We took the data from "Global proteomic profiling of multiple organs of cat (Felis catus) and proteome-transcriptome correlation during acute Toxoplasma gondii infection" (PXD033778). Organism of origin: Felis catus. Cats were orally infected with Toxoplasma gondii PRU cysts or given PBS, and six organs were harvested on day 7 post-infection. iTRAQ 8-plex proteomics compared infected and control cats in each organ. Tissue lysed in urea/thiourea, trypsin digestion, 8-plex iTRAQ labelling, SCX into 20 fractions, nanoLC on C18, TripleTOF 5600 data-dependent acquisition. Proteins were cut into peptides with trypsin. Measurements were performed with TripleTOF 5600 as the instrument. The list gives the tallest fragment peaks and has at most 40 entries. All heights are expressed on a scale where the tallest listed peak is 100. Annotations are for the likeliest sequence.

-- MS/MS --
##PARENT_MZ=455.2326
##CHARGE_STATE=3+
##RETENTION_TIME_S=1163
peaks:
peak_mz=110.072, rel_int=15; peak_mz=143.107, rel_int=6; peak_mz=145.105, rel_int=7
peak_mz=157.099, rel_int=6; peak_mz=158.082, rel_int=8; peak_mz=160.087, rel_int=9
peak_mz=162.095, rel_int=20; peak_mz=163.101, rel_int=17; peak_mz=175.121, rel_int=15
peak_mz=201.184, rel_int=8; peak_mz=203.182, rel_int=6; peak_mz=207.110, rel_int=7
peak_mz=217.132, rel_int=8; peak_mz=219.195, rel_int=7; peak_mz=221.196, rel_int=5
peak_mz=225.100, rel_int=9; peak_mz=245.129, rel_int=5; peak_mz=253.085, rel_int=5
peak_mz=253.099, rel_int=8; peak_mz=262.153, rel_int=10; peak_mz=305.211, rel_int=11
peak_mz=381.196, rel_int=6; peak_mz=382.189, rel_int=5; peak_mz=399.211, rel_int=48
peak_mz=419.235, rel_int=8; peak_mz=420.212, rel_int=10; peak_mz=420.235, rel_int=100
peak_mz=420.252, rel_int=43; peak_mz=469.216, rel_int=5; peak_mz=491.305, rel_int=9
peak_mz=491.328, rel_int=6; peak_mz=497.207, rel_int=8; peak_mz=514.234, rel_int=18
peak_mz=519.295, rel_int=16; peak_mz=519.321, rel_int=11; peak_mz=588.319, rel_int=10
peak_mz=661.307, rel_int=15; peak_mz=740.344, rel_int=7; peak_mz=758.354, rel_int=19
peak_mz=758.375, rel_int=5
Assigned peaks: 175.121 is y1 +R; 262.153 is y2 +S; 399.211 is y3 +H; 514.234 is y4 +D; 661.307 is y5 +F; 758.354 is y6 +P; 420.235 is b1 +[iTRAQ8plex]-D; 245.129 is y2-NH3; 381.196 is y3-H2O; 382.189 is y3-NH3; 497.207 is y4-NH3; 740.344 is y6-H2O; 588.319 is b3-H2O; 491.305 is a2; 225.100 is int. HS; 110.072 is immonium H; 305.211 is tag ion
Call: [iTRAQ8plex]-DVSPFDHSR (99%)
PTMs: an iTRAQ 8-plex tag on the N-terminus
Theoretical neutral mass: 1362.6835 Da
Backbone bonds with an ion: 7 of 8
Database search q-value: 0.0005
Source protein: Tyrosine-protein phosphatase non-receptor type (PTPN1, A0ABI7ZI89)
Protein positions: 29-37
Neutral mass: 1362.676 Da
Residues the ladder does not order: V2-S3